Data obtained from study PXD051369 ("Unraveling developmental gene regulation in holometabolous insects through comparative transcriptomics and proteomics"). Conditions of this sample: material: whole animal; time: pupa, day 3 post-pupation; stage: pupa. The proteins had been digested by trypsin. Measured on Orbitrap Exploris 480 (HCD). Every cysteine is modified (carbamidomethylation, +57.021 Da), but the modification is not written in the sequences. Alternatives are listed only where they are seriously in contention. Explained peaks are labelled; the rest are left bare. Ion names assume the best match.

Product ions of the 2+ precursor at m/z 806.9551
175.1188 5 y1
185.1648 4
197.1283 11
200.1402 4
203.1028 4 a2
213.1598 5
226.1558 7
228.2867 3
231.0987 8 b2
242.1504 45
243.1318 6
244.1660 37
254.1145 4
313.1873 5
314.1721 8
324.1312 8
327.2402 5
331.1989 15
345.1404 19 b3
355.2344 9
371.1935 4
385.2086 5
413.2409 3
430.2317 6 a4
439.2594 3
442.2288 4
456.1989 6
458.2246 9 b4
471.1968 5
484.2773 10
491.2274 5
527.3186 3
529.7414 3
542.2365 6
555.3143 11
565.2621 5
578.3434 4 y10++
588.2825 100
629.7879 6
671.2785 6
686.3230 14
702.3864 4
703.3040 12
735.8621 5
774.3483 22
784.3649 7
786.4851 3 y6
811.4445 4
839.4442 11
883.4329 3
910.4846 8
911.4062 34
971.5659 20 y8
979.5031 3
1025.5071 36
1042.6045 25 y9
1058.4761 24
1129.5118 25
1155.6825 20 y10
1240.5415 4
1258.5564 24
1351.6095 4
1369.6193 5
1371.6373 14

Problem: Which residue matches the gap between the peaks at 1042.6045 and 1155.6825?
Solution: Taking the difference yields 113.0780, in agreement with leucine or isoleucine (L/I), residue mass 113.0841.

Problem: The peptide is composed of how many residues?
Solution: A total of 14 residues.

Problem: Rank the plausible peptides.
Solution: TENILAGQQELIKR (0.99)
Another precursor seems to contribute: AAVLEAFHADPCSPK [z=2] - 242.1504 = b3; 244.1660 = y2; 331.1989 = y3; 355.2344 = b4; 484.2773 = b5; 491.2274 = y4; 555.3143 = b6; 588.2825 = y5; 702.3864 = b7; 703.3040 = y6; 774.3483 = y7; 839.4442 = b8; 910.4846 = b9; 911.4062 = y8; 1025.5071 = b10; 1058.4761 = y9; 1129.5118 = y10; 1258.5564 = y11; 1369.6193 = b13; 1371.6373 = y12